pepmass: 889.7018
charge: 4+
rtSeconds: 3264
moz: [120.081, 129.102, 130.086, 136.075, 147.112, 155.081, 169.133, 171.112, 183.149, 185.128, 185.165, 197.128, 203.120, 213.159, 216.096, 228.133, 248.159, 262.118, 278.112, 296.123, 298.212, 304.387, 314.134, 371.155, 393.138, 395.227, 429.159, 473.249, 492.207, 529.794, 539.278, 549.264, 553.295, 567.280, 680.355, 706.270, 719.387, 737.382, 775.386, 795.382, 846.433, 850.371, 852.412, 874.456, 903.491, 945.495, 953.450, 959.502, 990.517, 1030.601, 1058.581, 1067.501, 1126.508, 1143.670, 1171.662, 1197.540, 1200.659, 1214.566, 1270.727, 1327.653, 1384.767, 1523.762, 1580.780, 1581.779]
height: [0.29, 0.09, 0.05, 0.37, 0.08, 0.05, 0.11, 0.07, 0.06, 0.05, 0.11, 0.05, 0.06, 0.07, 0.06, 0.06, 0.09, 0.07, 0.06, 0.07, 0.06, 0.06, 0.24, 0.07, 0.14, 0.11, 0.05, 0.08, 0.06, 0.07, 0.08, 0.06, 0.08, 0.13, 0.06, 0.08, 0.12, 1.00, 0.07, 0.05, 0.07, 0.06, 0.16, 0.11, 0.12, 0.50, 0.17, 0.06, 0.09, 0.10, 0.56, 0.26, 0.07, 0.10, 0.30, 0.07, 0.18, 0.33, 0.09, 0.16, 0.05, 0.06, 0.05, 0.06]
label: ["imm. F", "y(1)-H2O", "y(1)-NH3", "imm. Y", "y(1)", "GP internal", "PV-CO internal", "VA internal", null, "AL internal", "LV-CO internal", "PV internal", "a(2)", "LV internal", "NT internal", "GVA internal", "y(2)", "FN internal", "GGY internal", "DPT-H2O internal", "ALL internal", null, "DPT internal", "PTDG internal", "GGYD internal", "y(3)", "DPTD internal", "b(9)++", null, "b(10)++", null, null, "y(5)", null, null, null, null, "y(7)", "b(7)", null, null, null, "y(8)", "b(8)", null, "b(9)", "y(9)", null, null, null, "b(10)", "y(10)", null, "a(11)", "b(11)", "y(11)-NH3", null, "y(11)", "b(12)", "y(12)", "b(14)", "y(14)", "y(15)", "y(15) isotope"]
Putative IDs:
1. VMSRPFGVALLVGGYDPTDGPVLFNTDPSGTFTK: 99%
Molecular formula: C162H247N39O49S
Precursor mass error: +0.7 ppm
Bonds covered: 19 of 33
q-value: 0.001
Measured neutral mass: 3554.778 Da
Order taken from the database: V1-G7, Y15-D19, P21-V22, P28-S29, G30-T31

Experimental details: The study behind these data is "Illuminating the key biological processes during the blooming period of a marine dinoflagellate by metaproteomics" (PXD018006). Derived from Prorocentrum donghaiense. Conditions of this sample: material: cells (field phytoplankton); setting: coastal sea, dinoflagellate bloom area; extract: tryptic peptides, high-pH reversed-phase fraction. The sample was digested using trypsin. Acquisition details: instrument Q Exactive HF, fragmentation HCD.